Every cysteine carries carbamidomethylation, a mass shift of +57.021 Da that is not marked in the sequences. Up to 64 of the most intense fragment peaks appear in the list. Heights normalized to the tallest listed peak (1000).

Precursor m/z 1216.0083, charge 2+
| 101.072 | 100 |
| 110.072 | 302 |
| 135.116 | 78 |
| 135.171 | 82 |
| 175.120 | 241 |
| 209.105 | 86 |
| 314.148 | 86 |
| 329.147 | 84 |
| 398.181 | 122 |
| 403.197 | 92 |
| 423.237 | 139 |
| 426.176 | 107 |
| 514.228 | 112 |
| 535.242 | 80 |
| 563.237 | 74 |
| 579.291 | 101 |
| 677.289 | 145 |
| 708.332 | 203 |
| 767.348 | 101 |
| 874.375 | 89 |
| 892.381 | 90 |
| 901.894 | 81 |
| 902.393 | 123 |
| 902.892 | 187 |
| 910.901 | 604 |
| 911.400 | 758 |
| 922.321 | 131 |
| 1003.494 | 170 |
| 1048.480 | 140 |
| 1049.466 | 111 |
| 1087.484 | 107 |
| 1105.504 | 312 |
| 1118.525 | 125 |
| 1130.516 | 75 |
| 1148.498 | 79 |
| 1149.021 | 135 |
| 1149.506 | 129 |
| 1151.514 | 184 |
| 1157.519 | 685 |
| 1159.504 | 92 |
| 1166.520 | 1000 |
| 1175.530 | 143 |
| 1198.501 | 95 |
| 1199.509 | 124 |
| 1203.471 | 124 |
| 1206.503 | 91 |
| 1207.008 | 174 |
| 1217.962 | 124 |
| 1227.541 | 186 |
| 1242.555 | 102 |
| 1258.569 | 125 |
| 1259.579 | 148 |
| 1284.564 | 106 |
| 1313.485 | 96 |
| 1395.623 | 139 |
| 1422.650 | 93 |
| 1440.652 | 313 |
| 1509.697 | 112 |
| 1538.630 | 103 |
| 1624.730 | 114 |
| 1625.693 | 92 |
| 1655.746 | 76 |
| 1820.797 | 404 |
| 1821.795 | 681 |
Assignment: AHSCSNQDYLDDNNIAQGSSGR plus a sodium ion in place of a proton (+21.982 Da), site not determined (prob. 0.40); alternatively anything else (prob. 0.60)
Neutral mass: 2430.002 Da
Fragment ions: [(110.072, "Imm-H"), (175.120, "y1"), (1207.008, "precursor-H2O++"), (1003.494, "y10"), (922.321, "b8"), (1118.525, "y11"), (1509.697, "y14"), (101.072, "Imm-Q"), (1313.485, "b11"), (209.105, "b2")]

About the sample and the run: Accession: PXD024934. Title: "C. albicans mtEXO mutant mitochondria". The sample comes from Candida albicans. The sample: material: isolated mitochondria; extract: FASP trypsin digest. The digestion used trypsin. Spectra from LTQ Orbitrap Elite, fragmentation method HCD.